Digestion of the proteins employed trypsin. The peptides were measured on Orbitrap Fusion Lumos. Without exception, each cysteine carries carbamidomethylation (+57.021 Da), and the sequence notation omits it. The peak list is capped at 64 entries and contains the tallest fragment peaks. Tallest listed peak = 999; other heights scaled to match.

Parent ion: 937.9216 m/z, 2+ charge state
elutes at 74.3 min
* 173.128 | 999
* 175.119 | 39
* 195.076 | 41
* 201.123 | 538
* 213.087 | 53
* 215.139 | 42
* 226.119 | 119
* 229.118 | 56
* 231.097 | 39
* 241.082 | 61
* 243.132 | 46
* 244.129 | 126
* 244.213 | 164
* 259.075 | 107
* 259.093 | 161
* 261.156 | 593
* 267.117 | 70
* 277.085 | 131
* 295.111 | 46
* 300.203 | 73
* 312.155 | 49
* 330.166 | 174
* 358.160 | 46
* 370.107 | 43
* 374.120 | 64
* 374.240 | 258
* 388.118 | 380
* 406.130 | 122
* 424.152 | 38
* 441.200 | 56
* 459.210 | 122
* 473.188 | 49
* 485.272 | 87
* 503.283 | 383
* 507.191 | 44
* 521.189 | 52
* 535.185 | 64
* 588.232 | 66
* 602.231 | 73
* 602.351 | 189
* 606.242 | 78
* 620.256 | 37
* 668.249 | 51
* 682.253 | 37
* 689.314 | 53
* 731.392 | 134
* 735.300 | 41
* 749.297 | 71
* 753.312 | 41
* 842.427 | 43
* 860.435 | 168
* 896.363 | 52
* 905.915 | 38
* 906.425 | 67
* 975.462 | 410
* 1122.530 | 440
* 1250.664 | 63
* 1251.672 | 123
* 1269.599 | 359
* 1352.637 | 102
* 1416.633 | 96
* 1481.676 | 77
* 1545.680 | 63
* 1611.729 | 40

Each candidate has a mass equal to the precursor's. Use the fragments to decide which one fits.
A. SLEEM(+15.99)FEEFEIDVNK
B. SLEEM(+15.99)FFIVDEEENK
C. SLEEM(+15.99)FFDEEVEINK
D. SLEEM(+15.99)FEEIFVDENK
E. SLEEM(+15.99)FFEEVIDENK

C = SLEEM(+15.99)FFDEEVEINK. Match counts for b and y ions: 10 for A, 11 for B, 16 for C, 10 for D and 11 for E.

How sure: 0.99
What each peak is:
mz,ion
261.156,y2
374.240,y3
503.283,y4
602.351,y5
731.392,y6
860.435,y7
975.462,y8
1122.530,y9
1269.599,y10
1416.633,y11
1545.680,y12
201.123,b2
330.166,b3
459.210,b4
606.242,b5
753.312,b6
244.129,y2-NH3
485.272,y4-H2O
842.427,y7-H2O
1352.637,y11-CH4SO
1481.676,y12-CH4SO
312.155,b3-H2O
441.200,b4-H2O
588.232,b5-H2O
689.314,b6-CH4SO
735.300,b6-H2O
173.128,a2
215.139,internal LE-CO
229.118,internal EV
231.097,internal EE-CO
241.082,internal EE-H2O
243.132,internal LE
259.075,internal EM(+15.99)-H2O
259.093,internal EE
267.117,internal M(+15.99)F-CO
277.085,internal EM(+15.99)
295.111,internal M(+15.99)F
358.160,internal EEV
374.120,internal DEE
388.118,internal EEM(+15.99)-H2O
406.130,internal EEM(+15.99)
424.152,internal EM(+15.99)F
473.188,internal DEEV
521.189,internal FDEE